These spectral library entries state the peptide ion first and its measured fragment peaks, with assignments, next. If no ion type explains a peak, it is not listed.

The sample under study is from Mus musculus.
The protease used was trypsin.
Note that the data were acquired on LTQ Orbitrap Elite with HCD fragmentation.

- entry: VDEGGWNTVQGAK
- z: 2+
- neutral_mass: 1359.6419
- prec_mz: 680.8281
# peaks
ion 129.102: 100 = y1-H2O,
ion 147.113: 27 = y1,
ion 159.092: 29 = immonium W,
ion 187.108: 38 = a2,
ion 215.103: 66 = b2,
ion 245.076: 18 = int. DE,
ion 275.171: 44 = y3,
ion 302.098: 21 = int. DEG,
ion 344.147: 13 = b3,
ion 386.204: 30 = y4-NH3,
ion 403.230: 47 = y4,
ion 502.298: 16 = y5,
ion 603.345: 29 = y6,
ion 700.362: 14 = y7-NH3,
ion 717.386: 76 = y7,
ion 903.473: 21 = y8,
ion 1017.506: 55 = y10,
ion 1261.577: 24 = y12
$$$$
Confidence: 0.99

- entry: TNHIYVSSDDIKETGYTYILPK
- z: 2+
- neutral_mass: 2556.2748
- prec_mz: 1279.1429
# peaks
ion 129.102: 7 = y1-H2O,
ion 147.112: 8 = y1,
ion 226.154: 9 = y2-H2O,
ion 244.165: 46 = y2,
ion 251.150: 8 = int. HI,
ion 335.146: 13 = b3-H2O,
ion 336.131: 9 = b3-NH3,
ion 353.157: 100 = b3,
ion 357.249: 24 = y3,
ion 438.246: 13 = a4,
ion 449.215: 7 = b4-NH3,
ion 466.241: 58 = b4,
ion 629.303: 37 = b5,
ion 728.373: 32 = b6,
ion 815.403: 9 = b7,
ion 962.947: 7 = b17^2,
ion 1044.480: 8 = b18^2,
ion 1092.515: 6 = b19-NH3^2,
ion 1101.025: 11 = b19^2,
ion 1132.492: 16 = b10,
ion 1157.555: 12 = b20^2,
ion 1245.578: 13 = b11,
ion 1270.628: 16 = precursor-NH3^2,
ion 1312.706: 7 = y11,
ion 1425.780: 7 = y12,
ion 1829.918: 15 = y16,
ion 1928.997: 7 = y17
$$$$
Confidence: 0.99

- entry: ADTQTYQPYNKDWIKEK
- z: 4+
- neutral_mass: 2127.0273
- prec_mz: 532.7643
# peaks
ion 129.102: 48 = y1-H2O,
ion 136.076: 65 = immonium Y,
ion 147.113: 15 = y1,
ion 159.076: 16 = a2,
ion 187.071: 18 = b2,
ion 189.087: 12 = int. DT-CO,
ion 217.082: 11 = int. DT,
ion 230.114: 21 = int. TQ,
ion 258.145: 14 = y2-H2O,
ion 276.156: 17 = y2,
ion 292.129: 12 = int. YQ,
ion 404.251: 15 = y3,
ion 499.215: 11 = b5-H2O,
ion 530.794: 11 = y8^2,
ion 612.324: 15 = y9^2,
ion 618.292: 17 = int. PYNKD,
ion 652.338: 13 = y10-NH3^2,
ion 660.851: 100 = y10^2,
ion 715.875: 17 = y11-H2O^2,
ion 716.369: 31 = y11-NH3^2,
ion 818.442: 15 = y6,
ion 856.938: 15 = y13^2,
ion 857.437: 18 = y13^2 isotope,
ion 1060.581: 11 = y8,
ion 1320.689: 11 = y10
$$$$
Confidence: 0.99

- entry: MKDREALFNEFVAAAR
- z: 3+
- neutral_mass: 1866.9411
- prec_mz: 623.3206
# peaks
ion 120.081: 100 = immonium F,
ion 175.119: 50 = y1,
ion 388.231: 84 = y4,
ion 487.299: 92 = y5,
ion 496.256: 17 = b8^2,
ion 617.796: 21 = b10^2,
ion 634.366: 78 = y6,
ion 763.408: 37 = y7,
ion 804.910: 17 = y14^2,
ion 844.429: 25 = b7,
ion 877.454: 41 = y8,
ion 991.506: 21 = b8
$$$$
Confidence: 0.99